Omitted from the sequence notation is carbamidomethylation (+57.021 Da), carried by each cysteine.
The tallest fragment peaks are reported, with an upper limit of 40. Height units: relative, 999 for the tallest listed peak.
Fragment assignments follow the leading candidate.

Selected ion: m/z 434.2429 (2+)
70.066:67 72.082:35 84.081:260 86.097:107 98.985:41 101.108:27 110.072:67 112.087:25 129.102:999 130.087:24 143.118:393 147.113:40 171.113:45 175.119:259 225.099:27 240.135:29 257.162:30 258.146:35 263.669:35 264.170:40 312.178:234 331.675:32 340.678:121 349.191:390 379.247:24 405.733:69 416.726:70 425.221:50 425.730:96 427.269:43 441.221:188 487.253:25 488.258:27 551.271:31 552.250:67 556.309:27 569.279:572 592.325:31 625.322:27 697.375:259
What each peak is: 175.119 -> y1, 312.178 -> y2, 441.221 -> y3, 569.279 -> y4, 697.375 -> y5, 349.191 -> y5^2, 405.733 -> y6^2, 171.113 -> b2, 427.269 -> b4, 556.309 -> b5, 551.271 -> y4-18, 552.250 -> y4-17, 340.678 -> y5-17^2, 143.118 -> a2, 425.730 -> precursor-17^2, 257.162 -> internal KQ, 84.081 -> immonium K-17, 86.097 -> immonium L/I, 101.108 -> immonium K, 110.072 -> immonium H, 112.087 -> immonium R-17
Candidate: GLKQEHR
Estimated confidence: firm, 99%
PTMs: none
Formula: C36H62N14O11
Explained intensity: 67%
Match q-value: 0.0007
Neutral mass: 866.471 Da
Order not fixed by the main ion series: none

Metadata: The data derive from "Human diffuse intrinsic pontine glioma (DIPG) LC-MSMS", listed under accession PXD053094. The origin of the sample is Homo sapiens. Recorded for this sample: material: anti-Flag immunoprecipitate from whole-cell lysate; extract: Flag affinity pull-down, SDS-PAGE gel bands. Proteins were proteolysed with trypsin. Instrument = Q Exactive HF; fragmentation = HCD.